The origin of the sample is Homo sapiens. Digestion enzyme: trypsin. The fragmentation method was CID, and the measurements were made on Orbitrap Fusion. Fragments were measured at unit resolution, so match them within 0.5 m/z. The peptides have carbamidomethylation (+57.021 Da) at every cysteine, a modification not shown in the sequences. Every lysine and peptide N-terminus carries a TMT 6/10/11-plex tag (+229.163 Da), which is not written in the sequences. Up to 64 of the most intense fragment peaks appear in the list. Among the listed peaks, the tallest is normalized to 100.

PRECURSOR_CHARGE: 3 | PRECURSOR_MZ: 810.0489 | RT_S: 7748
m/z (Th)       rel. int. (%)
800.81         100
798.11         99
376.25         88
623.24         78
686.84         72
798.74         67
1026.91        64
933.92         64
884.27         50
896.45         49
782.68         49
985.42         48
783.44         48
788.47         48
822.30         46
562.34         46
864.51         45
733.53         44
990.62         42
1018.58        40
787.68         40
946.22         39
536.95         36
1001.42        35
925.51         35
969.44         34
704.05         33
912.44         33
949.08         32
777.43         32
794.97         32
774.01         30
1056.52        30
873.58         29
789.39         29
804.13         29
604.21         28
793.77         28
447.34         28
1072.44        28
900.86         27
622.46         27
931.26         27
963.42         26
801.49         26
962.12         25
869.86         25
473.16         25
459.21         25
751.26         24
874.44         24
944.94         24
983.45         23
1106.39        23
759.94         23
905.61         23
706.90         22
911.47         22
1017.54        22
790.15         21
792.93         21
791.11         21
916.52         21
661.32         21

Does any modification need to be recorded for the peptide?
No modifications to list.

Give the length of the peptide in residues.
Its length is 18 residues.

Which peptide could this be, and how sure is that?
VELEDWAGNEAYAEYHFR (prob. 99%)

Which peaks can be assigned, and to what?
459.21 = y3, 604.21 = y4-H2O, 622.46 = b9++ or y4, 686.84 = b10++, 751.26 = y5, 822.30 = y6, 983.45 = b6-H2O, 985.42 = y7, 1001.42 = b6, 1056.52 = y8, 1072.44 = b7

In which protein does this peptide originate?
Fibrinogen alpha chain (FGA, P02671), residues 726 to 743.

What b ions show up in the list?
b6, b7 and b10.

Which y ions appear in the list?
y3, y5, y6, y7 and y8.

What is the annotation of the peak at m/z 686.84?
Ion b10++ is the peak at m/z 686.84: the first 10 residues (VELEDWAGNE), charge 2+.